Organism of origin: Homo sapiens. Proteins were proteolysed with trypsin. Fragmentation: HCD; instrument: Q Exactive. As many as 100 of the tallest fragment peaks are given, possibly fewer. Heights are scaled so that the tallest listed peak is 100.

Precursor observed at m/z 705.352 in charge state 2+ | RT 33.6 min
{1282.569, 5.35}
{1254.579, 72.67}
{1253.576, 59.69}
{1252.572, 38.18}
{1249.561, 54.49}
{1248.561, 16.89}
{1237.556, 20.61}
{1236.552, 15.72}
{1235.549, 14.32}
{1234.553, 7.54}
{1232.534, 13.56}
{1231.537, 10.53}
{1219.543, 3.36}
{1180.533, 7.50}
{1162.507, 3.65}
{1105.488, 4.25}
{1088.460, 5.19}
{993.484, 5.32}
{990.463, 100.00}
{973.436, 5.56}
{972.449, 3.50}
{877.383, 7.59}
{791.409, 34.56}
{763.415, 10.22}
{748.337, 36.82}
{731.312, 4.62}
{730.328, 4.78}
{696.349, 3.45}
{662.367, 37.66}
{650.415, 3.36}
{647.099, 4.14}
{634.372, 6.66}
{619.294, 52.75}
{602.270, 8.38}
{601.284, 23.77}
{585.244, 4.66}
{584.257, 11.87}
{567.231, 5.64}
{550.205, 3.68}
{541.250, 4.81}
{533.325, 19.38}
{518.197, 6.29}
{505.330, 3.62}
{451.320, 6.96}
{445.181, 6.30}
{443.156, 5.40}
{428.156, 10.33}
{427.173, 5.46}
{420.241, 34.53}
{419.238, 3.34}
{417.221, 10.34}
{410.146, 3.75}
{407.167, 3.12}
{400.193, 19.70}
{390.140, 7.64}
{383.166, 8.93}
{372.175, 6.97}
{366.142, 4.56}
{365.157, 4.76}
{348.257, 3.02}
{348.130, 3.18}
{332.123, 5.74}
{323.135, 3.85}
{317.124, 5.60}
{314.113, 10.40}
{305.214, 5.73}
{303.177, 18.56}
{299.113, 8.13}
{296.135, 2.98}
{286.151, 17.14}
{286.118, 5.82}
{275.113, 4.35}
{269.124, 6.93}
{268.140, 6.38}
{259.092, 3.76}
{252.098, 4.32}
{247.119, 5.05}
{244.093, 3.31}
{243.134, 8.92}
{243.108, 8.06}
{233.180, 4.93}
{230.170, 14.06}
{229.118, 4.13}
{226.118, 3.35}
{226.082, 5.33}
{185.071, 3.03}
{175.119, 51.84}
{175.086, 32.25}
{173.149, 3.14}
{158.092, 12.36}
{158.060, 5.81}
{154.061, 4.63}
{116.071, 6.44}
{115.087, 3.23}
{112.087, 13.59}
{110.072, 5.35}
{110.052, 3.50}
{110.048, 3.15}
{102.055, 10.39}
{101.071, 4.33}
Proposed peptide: [TMTpro]-DLEEW[Oxidation]NQR [fairly high]
Formula: C54[13C]7H93N15[15N]2O21 | Share of listed intensity explained: 50% | Bond coverage: 7 of 7 | Source protein: Clathrin light chain B (CLTB, P09497) | Protein positions: 135-142 | Taxon: Homo sapiens | Order not shown by the fragments: none
Peak assignments: imm Q = 101.071; imm E = 102.055; imm R-17 = 112.087; y1-17 = 158.092; y1 = 175.119; internal NQ = 243.108; internal LE = 243.134; internal EE = 259.092; y2-17 = 286.151; y2 = 303.177; cleaved tag = 305.214; internal EW[Oxidation]-18 = 314.113; internal W[Oxidation]N = 317.124; internal EW[Oxidation] = 332.123; internal LEE = 372.175; y3-17 = 400.193; y3 = 417.221; b1 = 420.241; internal W[Oxidation]NQ = 445.181; a2 = 505.330; b2 = 533.325; y4-18 = 601.284; y4-17 = 602.270; y4 = 619.294; a3 = 634.372; b3 = 662.367; precursor-18^2 = 696.349; y5-18 = 730.328; y5-17 = 731.312; y5 = 748.337; a4 = 763.415; b4 = 791.409; y6 = 877.383; y7-18 = 972.449; y7-17 = 973.436; y7 = 990.463; b5 = 993.484